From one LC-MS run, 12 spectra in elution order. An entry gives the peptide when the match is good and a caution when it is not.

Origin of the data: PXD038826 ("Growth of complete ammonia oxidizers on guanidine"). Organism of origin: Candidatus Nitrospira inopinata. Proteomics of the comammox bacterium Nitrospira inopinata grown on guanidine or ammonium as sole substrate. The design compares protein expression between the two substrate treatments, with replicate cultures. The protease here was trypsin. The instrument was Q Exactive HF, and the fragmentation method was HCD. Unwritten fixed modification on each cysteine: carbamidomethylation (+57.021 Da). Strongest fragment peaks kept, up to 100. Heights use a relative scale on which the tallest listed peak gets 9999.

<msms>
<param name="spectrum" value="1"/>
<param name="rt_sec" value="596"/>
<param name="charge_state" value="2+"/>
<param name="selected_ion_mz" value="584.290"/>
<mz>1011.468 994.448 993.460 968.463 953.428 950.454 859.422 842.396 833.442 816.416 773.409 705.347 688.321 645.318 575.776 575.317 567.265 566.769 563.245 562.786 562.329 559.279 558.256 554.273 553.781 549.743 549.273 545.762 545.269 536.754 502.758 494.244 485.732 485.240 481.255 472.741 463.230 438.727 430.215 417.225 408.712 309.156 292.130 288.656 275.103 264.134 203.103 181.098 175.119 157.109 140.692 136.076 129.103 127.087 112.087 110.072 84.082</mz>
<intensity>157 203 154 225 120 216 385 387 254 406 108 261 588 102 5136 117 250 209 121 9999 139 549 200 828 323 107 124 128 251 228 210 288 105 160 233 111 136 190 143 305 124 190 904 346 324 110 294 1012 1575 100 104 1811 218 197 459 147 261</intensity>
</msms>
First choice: YQK[+43.0058]EGGMRR
Match probability: 85%
Alternative assignments: anything else 15%
Modified residues: carbamylation on K3; Bonds covered: 5 of 8; Protein match: peptidylprolyl isomerase (NITINOP_1468, A0A0S4KVQ5)
Marked peaks:
575.776  precursor-NH3^2
136.076  Imm-Y
175.119  y1
292.130  b2
688.321  y6-NH3
559.279  y5-NH3
112.087  Imm-R-NH3
859.422  y7-NH3
288.656  y5^2
275.103  b2-NH3
494.244  y8-NH3^2
705.347  y6
502.758  y8^2
438.727  y7^2
993.460  b8
430.215  y7-NH3^2
463.230  b3
264.134  a2
157.109  y1-H2O

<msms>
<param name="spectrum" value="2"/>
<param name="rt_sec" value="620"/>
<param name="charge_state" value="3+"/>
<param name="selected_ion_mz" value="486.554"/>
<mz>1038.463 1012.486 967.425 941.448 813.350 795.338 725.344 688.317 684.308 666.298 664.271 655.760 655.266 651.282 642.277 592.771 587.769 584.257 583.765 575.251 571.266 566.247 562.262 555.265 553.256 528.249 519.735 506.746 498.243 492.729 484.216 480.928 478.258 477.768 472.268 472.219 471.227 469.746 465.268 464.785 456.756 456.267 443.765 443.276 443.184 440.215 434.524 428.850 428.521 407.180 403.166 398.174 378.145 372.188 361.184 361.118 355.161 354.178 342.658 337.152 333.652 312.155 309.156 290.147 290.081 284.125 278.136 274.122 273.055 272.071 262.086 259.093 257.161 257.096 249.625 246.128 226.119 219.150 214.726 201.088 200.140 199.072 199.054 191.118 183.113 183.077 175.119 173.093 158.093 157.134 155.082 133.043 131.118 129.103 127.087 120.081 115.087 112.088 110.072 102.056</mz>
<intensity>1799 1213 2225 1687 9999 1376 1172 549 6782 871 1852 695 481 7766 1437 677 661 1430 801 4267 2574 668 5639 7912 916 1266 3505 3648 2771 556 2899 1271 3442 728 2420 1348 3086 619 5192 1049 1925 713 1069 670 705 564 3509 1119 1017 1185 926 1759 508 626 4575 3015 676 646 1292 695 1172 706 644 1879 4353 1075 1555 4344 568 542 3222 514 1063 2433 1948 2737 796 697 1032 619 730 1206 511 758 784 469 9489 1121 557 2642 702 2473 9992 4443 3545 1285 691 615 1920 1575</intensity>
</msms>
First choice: LCEAK[+43.0058]EEGHADR
Match probability: 55%
Alternative assignments: [+43.0058]-LCEAKEEGHADR 25%; anything else 20%
The peaks do not settle the modification site.
Marked peaks for the leading candidate:
813.350  y7
175.119  y1
555.265  y5
684.308  y6
361.184  y3
290.081  int. CE
274.122  b2
519.735  y9-NH3^2
262.086  int. CE-CO
361.118  int. CEA
484.216  y8-NH3^2
498.243  y4
246.128  a2
133.043  Imm-C(cam)
967.425  y8-NH3
249.625  y4^2
110.072  Imm-H
290.147  y2
664.271  y11-NH3^2
1038.463  y9-NH3
398.174  y7-H2O^2
102.056  Imm-E
278.136  y5^2
642.277  b11^2
584.257  y10-NH3^2
795.338  y7-H2O
342.658  y6^2
528.249  y9^2
407.180  y7^2
333.652  y6-H2O^2
173.093  int. EA-CO
403.166  b3
666.298  y6-H2O
583.765  y10-H2O^2
592.771  y10^2
354.178  int. EAK[+43.0058]-H2O
372.188  int. EAK[+43.0058]
201.088  int. EA
112.088  Imm-R-NH3
158.093  y1-NH3
492.729  y8^2
272.071  int. CE-H2O
259.093  int. EE
183.077  int. EA-H2O

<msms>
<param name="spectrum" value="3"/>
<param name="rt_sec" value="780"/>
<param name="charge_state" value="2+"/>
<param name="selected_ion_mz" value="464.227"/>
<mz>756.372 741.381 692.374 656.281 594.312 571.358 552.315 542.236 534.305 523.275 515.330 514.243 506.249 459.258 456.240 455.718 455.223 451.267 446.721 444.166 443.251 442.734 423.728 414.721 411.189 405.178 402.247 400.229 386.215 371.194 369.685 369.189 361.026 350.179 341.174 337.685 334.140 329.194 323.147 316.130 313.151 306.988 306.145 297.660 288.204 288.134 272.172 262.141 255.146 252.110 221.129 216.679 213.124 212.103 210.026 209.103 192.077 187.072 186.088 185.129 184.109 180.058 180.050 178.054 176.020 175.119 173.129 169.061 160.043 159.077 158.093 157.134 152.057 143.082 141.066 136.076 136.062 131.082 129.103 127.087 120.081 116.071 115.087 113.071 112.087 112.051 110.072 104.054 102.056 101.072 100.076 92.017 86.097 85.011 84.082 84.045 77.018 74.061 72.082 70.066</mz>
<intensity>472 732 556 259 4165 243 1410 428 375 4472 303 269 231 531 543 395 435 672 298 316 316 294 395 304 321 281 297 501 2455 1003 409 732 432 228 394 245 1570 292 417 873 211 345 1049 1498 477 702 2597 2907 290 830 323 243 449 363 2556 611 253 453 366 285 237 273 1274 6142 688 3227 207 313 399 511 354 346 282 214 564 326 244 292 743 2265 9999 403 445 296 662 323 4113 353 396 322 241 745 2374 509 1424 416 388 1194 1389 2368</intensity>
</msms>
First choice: [+27.9949]-GTFAHNPR
Match probability: 80%
Alternative assignments: GT[+27.9949]FAHNPR 5%
The peaks do not settle the modification site.
Protein match: Nitrite oxidoreductase, alpha subunit (nxrA, A0A0S4KRS1)
Marked peaks for the leading candidate:
120.081  Imm-F
523.275  y4
594.312  y5
110.072  Imm-H
175.119  y1
262.141  y4^2
272.172  y2
386.215  y3
70.066  Imm-P
334.140  b3
297.660  y5^2
74.061  Imm-T
306.145  a3
371.194  y6^2
316.130  b3-H2O
252.110  int. HN
741.381  y6
369.189  y3-NH3
112.087  Imm-R-NH3
209.103  int. AH
159.077  a2
187.072  b2
455.223  precursor-H2O^2
542.236  b5
323.147  int. AHN
455.718  precursor-NH3^2
212.103  int. NP
158.093  y1-NH3
169.061  b2-H2O
255.146  y2-NH3
405.178  b4
514.243  a5
656.281  b6
184.109  int. NP-CO
506.249  y4-NH3

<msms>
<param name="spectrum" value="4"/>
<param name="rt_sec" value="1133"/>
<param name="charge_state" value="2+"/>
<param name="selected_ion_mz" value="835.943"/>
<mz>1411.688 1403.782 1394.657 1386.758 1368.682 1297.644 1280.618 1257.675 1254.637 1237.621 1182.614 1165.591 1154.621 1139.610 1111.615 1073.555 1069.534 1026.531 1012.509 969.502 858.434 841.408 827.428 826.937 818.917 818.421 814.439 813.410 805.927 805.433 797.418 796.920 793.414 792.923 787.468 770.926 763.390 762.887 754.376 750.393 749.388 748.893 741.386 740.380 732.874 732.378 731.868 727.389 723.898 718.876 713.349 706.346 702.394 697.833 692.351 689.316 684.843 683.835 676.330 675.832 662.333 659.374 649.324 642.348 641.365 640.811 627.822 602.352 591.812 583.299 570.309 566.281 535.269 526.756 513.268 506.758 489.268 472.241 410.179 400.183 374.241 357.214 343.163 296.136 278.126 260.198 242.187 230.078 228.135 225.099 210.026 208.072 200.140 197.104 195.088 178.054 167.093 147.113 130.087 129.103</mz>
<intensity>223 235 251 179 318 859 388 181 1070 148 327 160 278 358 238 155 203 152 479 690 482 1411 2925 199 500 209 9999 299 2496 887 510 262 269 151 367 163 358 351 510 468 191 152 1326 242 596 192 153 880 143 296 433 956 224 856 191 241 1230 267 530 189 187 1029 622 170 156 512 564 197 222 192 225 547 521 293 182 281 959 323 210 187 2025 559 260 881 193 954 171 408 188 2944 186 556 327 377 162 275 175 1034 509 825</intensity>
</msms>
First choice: SHANRFQK[+43.0058]GLDNLK
Match probability: 90%
Alternative assignments: none found
Modified residues: carbamylation on K8; Bonds covered: 12 of 13; Protein match: Rubrerythrin (rbr, A0A0S4KSY1)
Marked peaks:
225.099  b2
827.428  precursor-NH3^2
374.241  y3
841.408  b7
147.113  y1
659.374  y6
489.268  y4
706.346  b12^2
260.198  y2
296.136  b3
1297.644  b11
697.833  b12-NH3^2
129.103  y1-H2O
649.324  b11^2
357.214  y3-NH3
566.281  b5
535.269  b9^2
640.811  b11-NH3^2
754.376  b13-NH3^2
130.087  y1-NH3
1012.509  b8
713.349  b6
230.078  int. DN
1280.618  b11-NH3
197.104  a2
763.390  b13^2 M+1
762.887  b13^2
200.140  int. NL-CO
1182.614  b10
472.241  y4-NH3
813.410  a7
526.756  b9-NH3^2
506.758  b8^2
1154.621  a10
343.163  int. LDN
1394.657  b12-NH3
1411.688  b12
591.812  b10^2
410.179  b4
1069.534  b9
826.937  precursor-H2O^2
602.352  y5
278.126  b3-H2O
583.299  b10-NH3^2
228.135  int. NL
400.183  int. GLDN
242.187  y2-H2O
642.348  y6-NH3
1165.591  b10-NH3
641.365  y6-H2O
723.898  y12^2

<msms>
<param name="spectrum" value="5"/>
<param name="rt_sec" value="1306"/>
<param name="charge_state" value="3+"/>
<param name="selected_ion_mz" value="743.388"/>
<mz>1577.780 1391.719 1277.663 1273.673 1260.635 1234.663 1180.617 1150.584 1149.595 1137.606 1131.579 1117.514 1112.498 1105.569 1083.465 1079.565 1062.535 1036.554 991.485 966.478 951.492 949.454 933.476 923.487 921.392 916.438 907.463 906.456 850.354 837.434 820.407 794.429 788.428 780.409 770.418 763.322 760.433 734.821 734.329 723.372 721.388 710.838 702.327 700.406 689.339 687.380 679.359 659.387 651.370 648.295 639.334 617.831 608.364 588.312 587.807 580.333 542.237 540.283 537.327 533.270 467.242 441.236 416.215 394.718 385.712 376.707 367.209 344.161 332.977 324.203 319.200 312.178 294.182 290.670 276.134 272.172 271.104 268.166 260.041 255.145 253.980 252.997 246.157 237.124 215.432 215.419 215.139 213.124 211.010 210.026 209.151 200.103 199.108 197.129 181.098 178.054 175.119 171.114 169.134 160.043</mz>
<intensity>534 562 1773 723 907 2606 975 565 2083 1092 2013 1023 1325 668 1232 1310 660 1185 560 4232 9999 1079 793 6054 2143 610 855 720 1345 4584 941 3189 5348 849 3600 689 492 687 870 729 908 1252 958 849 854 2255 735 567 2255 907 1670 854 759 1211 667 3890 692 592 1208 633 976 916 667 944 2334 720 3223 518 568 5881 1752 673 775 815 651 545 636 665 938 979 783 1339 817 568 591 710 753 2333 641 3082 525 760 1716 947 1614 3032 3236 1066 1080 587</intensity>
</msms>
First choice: SRATATVTYPTIEGEAPK[+43.0058]HR
Match probability: 90%
Alternative assignments: none found
Modified residues: carbamylation on K18; Bonds covered: 13 of 19; Protein match: Multicopper oxidase (NITINOP_1014, A0A0S4KPR2)
Marked peaks:
951.492  b9
788.428  b8
837.434  y7
966.478  y8
580.333  y4
770.418  b8-H2O
175.119  y1
385.712  b8-H2O^2
651.370  y5
687.380  b7
1149.595  b11
1131.579  b11-H2O
1277.663  y11
199.108  int. PT
639.334  y11^2
181.098  int. PT-H2O
1079.565  y9
588.312  b6
949.454  y8-NH3
171.114  int. PT-CO
467.242  b9-H2O^2
1180.617  y10
197.129  int. TI-H2O
394.718  b8^2
820.407  y7-NH3
441.236  int. PTIE
1260.635  y11-NH3
780.409  y6
290.670  y4^2
933.476  b9-H2O
200.103  b4-NH3^2
215.139  int. TI
312.178  y2
1062.535  y9-NH3
540.283  y9^2
659.387  a7
1391.719  b13
1577.780  b15
760.433  a8

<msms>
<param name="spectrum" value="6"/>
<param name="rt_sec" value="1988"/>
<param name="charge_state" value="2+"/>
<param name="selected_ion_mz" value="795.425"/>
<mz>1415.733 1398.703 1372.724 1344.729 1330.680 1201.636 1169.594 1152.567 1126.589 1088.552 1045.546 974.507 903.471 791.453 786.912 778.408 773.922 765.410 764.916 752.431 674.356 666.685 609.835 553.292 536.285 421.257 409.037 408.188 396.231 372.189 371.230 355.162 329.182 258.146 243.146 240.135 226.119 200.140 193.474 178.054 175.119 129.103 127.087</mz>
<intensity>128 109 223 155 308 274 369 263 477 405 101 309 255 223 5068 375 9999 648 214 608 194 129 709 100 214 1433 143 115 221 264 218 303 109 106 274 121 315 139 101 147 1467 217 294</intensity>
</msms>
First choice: [+43.0058]-AKELNAEVRDFVR
Match probability: 45%
Alternative assignments: AK[+43.0058]ELNAEVRDFVR 40%
The peaks do not settle the modification site.
Protein match: Lipoprotein (NITINOP_2189, A0A0S4KUY4)
Marked peaks for the leading candidate:
786.912  precursor-NH3^2
175.119  y1
421.257  y3
609.835  y10^2
1088.552  y9-NH3
1169.594  b10
226.119  b2-NH3
974.507  y8-NH3
1330.680  y11-NH3
355.162  b3-NH3
243.146  b2
1201.636  y10-NH3
372.189  b3
1152.567  b10-NH3
903.471  y7-NH3
791.453  y6
396.231  y6^2
371.230  int. KEL
536.285  y4
674.356  y11^2
1415.733  b12
240.135  int. KE-H2O
1398.703  b12-NH3
258.146  int. KE
553.292  y9^2

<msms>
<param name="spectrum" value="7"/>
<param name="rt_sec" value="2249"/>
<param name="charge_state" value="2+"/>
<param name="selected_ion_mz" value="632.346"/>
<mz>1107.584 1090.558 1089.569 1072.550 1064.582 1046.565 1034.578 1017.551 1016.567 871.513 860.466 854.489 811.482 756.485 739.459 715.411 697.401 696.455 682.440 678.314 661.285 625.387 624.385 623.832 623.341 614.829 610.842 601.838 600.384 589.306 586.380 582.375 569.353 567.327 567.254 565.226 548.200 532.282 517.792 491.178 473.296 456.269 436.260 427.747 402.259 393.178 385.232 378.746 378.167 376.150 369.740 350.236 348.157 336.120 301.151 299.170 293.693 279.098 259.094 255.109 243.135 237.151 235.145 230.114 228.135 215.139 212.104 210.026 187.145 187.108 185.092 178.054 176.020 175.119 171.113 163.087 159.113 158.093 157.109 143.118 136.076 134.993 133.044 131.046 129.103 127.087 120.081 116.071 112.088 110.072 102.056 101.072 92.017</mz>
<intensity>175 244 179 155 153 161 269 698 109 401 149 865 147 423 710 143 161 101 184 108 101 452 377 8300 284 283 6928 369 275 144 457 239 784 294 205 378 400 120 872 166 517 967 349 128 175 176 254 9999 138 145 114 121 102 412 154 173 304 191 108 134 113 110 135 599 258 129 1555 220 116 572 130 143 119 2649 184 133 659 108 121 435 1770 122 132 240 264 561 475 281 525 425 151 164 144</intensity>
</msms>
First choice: [+43.0058]-SVYDGLIAARR
Match probability: 85%
Alternative assignments: anything else 15%
Modified residues: carbamylation on the N-terminus; Bonds covered: 9 of 10; Protein match: Proteasome subunit beta (prcB, A0A0S4KUX8)
Marked peaks:
378.746  y7^2
623.832  precursor-NH3^2
175.119  y1
136.076  Imm-Y
212.104  b2-H2O
456.269  y4-NH3
517.792  y9^2
854.489  y8-NH3
569.353  y5-NH3
739.459  y7-NH3
1017.551  y9-NH3
230.114  b2
112.088  Imm-R-NH3
473.296  y4
586.380  y5
143.118  int. GL-CO
756.485  y7
336.120  int. YDG
871.513  y8
565.226  b5
436.260  y8^2
293.693  y5^2
567.327  y10^2
623.341  precursor-H2O^2
1034.578  y9
385.232  y3-NH3
131.046  b1
279.098  int. YD
171.113  int. GL
682.440  y6-NH3
1089.569  b10
393.178  b3
402.259  y3
1072.550  b10-NH3
378.167  int. VYD
427.747  y8-NH3^2
350.236  y6^2
157.109  y1-H2O
1016.567  y9-H2O
158.093  y1-NH3
678.314  b6

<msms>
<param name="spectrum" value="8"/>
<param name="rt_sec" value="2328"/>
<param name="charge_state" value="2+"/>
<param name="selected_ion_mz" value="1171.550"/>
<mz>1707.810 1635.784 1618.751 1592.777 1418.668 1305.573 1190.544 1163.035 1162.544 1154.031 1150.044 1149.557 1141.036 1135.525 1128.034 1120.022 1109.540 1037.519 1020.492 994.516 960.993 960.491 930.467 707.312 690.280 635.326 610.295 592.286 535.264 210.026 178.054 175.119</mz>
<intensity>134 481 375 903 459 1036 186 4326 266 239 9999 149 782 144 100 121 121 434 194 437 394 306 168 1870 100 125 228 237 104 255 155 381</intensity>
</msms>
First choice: GSQYRDPVTGEDISMK[+43.0058]SSWR
Match probability: 35%
Alternative assignments: anything else 65%
Marked peaks:
1163.035  precursor-NH3^2
707.312  b6
1305.573  b12
1635.784  y14
1418.668  b13
1037.519  y8
175.119  y1
1618.751  y14-NH3
1162.544  precursor-H2O^2
592.286  b5
1020.492  y8-NH3
1190.544  b11
1135.525  y9-NH3
535.264  y4
690.280  b6-NH3

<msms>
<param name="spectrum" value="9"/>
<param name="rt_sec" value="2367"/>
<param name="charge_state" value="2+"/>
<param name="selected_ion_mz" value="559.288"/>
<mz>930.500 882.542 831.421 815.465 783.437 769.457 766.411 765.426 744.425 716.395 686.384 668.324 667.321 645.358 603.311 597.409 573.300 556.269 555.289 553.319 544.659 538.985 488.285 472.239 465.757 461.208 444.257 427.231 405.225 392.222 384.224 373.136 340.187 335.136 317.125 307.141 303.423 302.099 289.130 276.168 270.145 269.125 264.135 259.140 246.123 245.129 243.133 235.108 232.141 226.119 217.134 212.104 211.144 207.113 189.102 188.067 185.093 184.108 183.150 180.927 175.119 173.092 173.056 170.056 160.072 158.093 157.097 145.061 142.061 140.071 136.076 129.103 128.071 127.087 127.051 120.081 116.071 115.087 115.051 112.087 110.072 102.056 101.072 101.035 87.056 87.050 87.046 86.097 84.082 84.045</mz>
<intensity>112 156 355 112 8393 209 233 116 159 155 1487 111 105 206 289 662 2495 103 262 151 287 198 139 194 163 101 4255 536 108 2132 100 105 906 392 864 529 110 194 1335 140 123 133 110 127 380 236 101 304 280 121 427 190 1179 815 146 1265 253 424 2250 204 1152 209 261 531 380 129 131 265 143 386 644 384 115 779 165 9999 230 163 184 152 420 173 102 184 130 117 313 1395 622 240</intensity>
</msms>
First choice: [+43.0058]-GSFPIEPATR
Match probability: 85%
Alternative assignments: anything else 15%
Modified residues: carbamylation on the N-terminus; Bonds covered: 8 of 9; Protein match: Aminotransferase (dapL, A0A0S4KSR8)
Marked peaks:
120.081  Imm-F
783.437  y7
444.257  y4
573.300  y5
183.150  int. PI-CO
392.222  y7^2
686.384  y6
86.097  Imm-L/I
188.067  b2
211.144  int. PI
175.119  y1
340.187  int. PIE
317.125  b3-H2O
207.113  int. SF-CO
427.231  y4-NH3
170.056  b2-H2O
307.141  a3
217.134  int. FP-CO
335.136  b3
160.072  a2
235.108  int. SF
555.289  y5-H2O
84.045  Imm-E-H2O
245.129  int. FP
766.411  y7-NH3
173.092  int. AT
101.035  b1
102.056  Imm-E
465.757  y8^2
112.087  Imm-R-NH3
276.168  y2
158.093  y1-NH3
259.140  y2-NH3
270.145  int. PAT
765.426  y7-H2O
930.500  y8
556.269  y5-NH3
243.133  int. IE

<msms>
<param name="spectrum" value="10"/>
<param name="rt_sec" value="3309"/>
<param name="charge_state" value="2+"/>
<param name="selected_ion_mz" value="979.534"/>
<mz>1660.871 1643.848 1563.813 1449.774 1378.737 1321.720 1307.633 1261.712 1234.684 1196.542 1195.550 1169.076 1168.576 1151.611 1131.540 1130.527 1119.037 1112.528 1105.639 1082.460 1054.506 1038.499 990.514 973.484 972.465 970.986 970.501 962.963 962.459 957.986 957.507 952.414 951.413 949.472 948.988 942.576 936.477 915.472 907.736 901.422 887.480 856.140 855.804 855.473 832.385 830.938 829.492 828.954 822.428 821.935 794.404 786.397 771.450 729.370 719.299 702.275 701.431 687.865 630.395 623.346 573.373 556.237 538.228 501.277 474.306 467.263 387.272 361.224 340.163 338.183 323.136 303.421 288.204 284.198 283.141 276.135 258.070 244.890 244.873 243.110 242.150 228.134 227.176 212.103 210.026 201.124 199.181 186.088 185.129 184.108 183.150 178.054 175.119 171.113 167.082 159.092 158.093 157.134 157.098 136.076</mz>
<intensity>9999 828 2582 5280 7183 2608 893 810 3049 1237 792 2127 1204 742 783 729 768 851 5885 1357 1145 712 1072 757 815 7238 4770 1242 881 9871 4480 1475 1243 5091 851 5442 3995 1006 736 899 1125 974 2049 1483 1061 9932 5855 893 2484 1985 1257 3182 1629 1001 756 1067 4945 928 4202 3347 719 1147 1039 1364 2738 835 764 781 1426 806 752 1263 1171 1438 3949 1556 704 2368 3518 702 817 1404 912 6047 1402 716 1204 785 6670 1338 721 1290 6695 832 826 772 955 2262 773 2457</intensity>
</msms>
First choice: IAIPNAGSEYLQAGVSVLR
Match probability: 90%
Alternative assignments: none found
Modified residues: none; Bonds covered: 17 of 18; Protein match: ABC transporter, periplasmic binding component, Fe3+ transport system (fbpA, A0A0S4KUN7)
Marked peaks:
1660.871  y16
830.938  y16^2
1378.737  y13
175.119  y1
185.129  b2
212.103  int. PN
1105.639  y10
829.492  y8
942.576  y9
1449.774  y14
701.431  y7
630.395  y6
283.141  int. PNA
1234.684  y11
474.306  y4
1321.720  y12
1563.813  y15
822.428  y16-NH3^2
136.076  Imm-Y
157.134  a2
821.935  y16-H2O^2
340.163  int. PNAG
228.134  int. AGV
184.108  int. PN-CO
288.204  y2
556.237  int. PNAGSE
887.480  y17^2
158.093  y1-NH3
1643.848  y16-NH3
242.150  int. LQ
186.088  int. NA
157.098  int. GV
387.272  y3
573.373  y5
243.110  int. NAG

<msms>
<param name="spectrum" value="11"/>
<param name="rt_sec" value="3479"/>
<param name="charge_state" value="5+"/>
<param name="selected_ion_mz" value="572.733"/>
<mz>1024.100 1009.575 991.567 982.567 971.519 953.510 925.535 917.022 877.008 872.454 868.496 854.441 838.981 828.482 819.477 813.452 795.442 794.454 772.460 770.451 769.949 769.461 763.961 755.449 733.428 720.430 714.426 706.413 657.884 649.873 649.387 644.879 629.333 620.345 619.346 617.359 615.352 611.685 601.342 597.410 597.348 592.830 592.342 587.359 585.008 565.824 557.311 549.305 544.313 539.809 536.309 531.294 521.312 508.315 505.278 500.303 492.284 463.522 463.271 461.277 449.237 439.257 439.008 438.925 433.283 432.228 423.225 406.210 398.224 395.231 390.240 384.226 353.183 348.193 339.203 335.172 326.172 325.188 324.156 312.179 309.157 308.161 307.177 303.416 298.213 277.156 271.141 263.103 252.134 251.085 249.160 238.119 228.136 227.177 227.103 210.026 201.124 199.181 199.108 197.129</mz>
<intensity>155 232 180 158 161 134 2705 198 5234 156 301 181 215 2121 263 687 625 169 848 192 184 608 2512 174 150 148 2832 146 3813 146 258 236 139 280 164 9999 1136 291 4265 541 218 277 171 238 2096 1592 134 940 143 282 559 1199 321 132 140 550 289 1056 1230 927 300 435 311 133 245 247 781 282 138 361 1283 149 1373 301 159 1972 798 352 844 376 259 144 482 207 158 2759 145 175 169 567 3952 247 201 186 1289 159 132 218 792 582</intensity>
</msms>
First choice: YLLAPGPTPVPPEVLLAMARPIIHHR with an M+1 precursor
Match probability: 99%
Alternative assignments: none found
Modified residues: none; Bonds covered: 17 of 25; Protein match: Soluble hydrogenase, small subunit (NITINOP_2642, A0A0S4KWQ8)
Marked peaks:
617.359  y16^3
877.008  y15^2
601.342  y10^2
249.160  a2
657.884  y11^2
714.426  y12^2
277.156  b2
925.535  y16^2
763.961  y13^2
828.482  y14^2
585.008  y15^3
565.824  y9^2
353.183  int. PGPT
227.103  int. PE
390.240  b3
615.352  b6
549.305  int. PGPTPV
461.277  b4
772.460  y6
324.156  int. PPE
326.172  int. PEV
199.108  int. PT
423.225  int. VPPE
813.452  b8
795.442  b8-H2O
197.129  int. PV
536.309  int. PPEVL
500.303  y8^2
439.257  int. PEVL
312.179  y2
395.231  int. PTPV
868.496  y15-NH3^2
449.237  y3
492.284  int. PTPVP
620.345  int. PVPPEV M+1
592.830  y10-NH3^2
819.477  y14-H2O^2
433.283  a4
587.359  a6
1009.575  b10
199.181  int. LL-CO
917.022  y16-NH3^2
227.177  int. LL
991.567  b10-H2O
755.449  y13-NH3^2
252.134  int. PGP
619.346  int. PVPPEV
339.203  int. LAPG
982.567  y8-NH3
298.213  int. LLA
308.161  int. PEV-H2O
544.313  y4-H2O
557.311  y9-NH3^2
438.925  y11^3

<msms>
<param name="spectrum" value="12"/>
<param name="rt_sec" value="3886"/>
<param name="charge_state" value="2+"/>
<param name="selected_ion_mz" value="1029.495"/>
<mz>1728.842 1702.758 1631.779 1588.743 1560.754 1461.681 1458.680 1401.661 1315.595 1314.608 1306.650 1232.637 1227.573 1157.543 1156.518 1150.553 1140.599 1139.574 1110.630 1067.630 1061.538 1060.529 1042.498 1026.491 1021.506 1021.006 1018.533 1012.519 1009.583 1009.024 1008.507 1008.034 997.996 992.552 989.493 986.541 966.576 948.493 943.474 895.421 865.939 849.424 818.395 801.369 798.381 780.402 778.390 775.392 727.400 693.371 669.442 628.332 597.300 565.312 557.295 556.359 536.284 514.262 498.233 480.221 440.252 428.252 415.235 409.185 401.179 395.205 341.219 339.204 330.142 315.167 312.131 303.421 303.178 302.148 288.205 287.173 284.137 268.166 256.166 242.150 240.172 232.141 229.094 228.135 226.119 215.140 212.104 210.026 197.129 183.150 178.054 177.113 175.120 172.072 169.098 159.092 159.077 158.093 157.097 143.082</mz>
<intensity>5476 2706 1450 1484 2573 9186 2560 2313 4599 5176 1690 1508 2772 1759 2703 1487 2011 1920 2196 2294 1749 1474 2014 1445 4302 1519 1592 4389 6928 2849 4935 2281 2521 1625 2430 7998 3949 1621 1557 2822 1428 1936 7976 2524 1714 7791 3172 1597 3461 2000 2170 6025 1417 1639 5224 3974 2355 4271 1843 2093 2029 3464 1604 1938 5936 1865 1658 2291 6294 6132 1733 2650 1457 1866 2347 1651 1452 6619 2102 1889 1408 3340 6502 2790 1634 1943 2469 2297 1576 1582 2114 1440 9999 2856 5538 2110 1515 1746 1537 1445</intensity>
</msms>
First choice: [+43.0058]-GAGTPAVFSANFDSGAGLYGR
Match probability: 90%
Alternative assignments: none found
Modified residues: carbamylation on the N-terminus; Bonds covered: 16 of 20; Protein match: Short chain amide porin (NITINOP_2921, A0A0S4KUZ2)
Marked peaks:
175.120  y1
1461.681  y14
780.402  y8
268.166  int. PAV
229.094  b3
330.142  b4
1728.842  y17
1314.608  y13
232.141  y2
172.072  b2
895.421  y9
1227.573  y12
1560.754  y15
480.221  b6-H2O
1042.498  y10
693.371  y7
409.185  b5-H2O
242.150  int. AGL
302.148  a4
395.205  y3
498.233  b6
158.093  y1-NH3
312.131  b4-H2O
565.312  y5
415.235  int. PAVF
1631.779  y16
597.300  b7